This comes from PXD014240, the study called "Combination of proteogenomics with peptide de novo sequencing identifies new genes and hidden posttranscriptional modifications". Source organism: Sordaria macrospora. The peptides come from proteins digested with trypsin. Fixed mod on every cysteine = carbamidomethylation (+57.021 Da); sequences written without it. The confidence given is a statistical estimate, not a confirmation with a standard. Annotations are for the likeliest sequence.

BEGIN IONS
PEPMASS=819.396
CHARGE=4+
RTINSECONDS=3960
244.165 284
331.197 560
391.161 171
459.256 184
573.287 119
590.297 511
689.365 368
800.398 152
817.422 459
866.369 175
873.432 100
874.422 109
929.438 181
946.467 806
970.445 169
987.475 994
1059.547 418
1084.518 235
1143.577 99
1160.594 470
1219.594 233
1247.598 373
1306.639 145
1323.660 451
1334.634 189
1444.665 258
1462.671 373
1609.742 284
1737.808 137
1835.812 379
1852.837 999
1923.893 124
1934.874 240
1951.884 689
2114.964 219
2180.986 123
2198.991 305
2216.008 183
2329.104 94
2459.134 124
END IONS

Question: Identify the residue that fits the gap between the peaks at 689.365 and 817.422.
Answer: They sit 128.057 apart, and that matches glutamine (Q) (residue mass 128.059).

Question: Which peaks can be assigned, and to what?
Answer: 244.165 = y2, 331.197 = y3, 459.256 = y4, 590.297 = y5, 689.365 = y6, 817.422 = y7, 946.467 = y8, 1059.547 = y9, 1160.594 = y10, 1323.660 = y11, 573.287 = b5, 873.432 = b8, 987.475 = b9, 1084.518 = b10, 1247.598 = b11, 1334.634 = b12, 1462.671 = b13, 1609.742 = b14, 1737.808 = b15, 1852.837 = b16, 1951.884 = b17, 2114.964 = b18, 2216.008 = b19, 2329.104 = b20, 800.398 = y7-NH3, 929.438 = y8-NH3, 1143.577 = y10-NH3, 1306.639 = y11-NH3, 1923.893 = y16-NH3, 970.445 = b9-NH3, 1444.665 = b13-H2O, 1835.812 = b16-NH3, 1934.874 = b17-NH3, 2198.991 = b19-NH3, 1219.594 = a11, 391.161 = FQD internal

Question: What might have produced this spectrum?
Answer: INHAHSVNNPYSQFQDVYTLEQVMQSPK - almost certain

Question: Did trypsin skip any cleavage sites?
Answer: No, none.